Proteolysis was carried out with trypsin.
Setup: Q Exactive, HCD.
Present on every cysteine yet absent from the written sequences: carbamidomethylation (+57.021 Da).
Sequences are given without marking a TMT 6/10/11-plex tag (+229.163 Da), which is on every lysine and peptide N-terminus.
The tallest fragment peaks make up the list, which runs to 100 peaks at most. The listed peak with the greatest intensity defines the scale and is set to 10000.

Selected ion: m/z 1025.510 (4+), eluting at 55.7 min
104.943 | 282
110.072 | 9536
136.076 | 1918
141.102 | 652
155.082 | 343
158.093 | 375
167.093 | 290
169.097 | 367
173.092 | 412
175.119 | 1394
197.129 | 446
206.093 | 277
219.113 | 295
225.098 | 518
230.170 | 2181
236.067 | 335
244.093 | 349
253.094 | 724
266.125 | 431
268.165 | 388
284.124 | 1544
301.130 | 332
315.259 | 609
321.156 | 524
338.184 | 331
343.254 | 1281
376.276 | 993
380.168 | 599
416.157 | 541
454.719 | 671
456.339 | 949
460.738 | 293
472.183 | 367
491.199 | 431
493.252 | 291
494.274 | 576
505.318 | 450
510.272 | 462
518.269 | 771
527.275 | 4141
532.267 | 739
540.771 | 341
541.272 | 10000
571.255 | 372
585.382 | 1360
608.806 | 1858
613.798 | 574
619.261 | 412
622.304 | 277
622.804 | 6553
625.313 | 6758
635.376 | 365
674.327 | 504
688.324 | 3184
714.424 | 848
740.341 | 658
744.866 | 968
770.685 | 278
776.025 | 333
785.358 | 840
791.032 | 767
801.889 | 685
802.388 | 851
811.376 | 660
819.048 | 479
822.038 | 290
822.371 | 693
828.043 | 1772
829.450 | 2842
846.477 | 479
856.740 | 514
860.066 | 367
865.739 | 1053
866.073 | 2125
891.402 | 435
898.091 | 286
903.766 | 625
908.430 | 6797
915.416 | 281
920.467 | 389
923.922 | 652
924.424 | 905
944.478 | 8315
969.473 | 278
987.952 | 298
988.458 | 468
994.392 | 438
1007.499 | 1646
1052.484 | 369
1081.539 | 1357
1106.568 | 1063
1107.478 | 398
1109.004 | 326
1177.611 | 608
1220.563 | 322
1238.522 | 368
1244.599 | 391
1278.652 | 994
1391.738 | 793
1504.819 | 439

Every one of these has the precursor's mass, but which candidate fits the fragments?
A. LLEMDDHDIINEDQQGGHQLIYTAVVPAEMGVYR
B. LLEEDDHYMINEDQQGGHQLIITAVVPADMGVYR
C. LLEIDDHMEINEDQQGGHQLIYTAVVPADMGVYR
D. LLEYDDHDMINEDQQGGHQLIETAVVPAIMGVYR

B: LLEEDDHYMINEDQQGGHQLIITAVVPADMGVYR. Number of matched b and y ions: 7 for A, 33 for B, 15 for C and 7 for D.

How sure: 0.99
Interpreted peaks: H immonium = 110.072, Y immonium = 136.076, internal PA-CO = 141.102, internal TA-H2O = 155.082, y1-NH3+ = 158.093, internal PA = 169.097, internal TA = 173.092, y1+ = 175.119, internal VP = 197.129, internal DH-CO = 225.098, whole tag = 230.170, internal NE = 244.093, internal DH = 253.094, internal HQ = 266.125, internal VPA = 268.165, internal PAD = 284.124, internal HY = 301.130, a1+ = 315.259, y2-NH3+ = 321.156, y2+ = 338.184, b1+ = 343.254, internal QGGH = 380.168, internal DHY = 416.157, y8++ = 454.719, b2+ = 456.339, internal PADMG = 472.183, y4+ = 494.274, b7-H2O++ = 532.267, b7++ = 541.272, internal PADMGV = 571.255, b3+ = 585.382, b8-H2O++ = 613.798, b8++ = 622.804, y5+ = 625.313, b9++ = 688.324, b4+ = 714.424, y6+ = 740.341, b10++ = 744.866, b18+++ = 785.358, b11++ = 801.889, b11++ isotope = 802.388, y7+ = 811.376, b19+++ = 828.043, b5+ = 829.450, b20+++ = 865.739, b20+++ isotope = 866.073, y8-NH3+ = 891.402, y8+ = 908.430, b13-NH3++ = 915.416, b13++ = 923.922, b13++ isotope = 924.424, b6+ = 944.478, b14++ = 987.952, b14++ isotope = 988.458, y9+ = 1007.499, b7+ = 1081.539, y10+ = 1106.568, b17++ = 1109.004, y11+ = 1177.611, b8+ = 1244.599, y12+ = 1278.652, y13+ = 1391.738, y14+ = 1504.819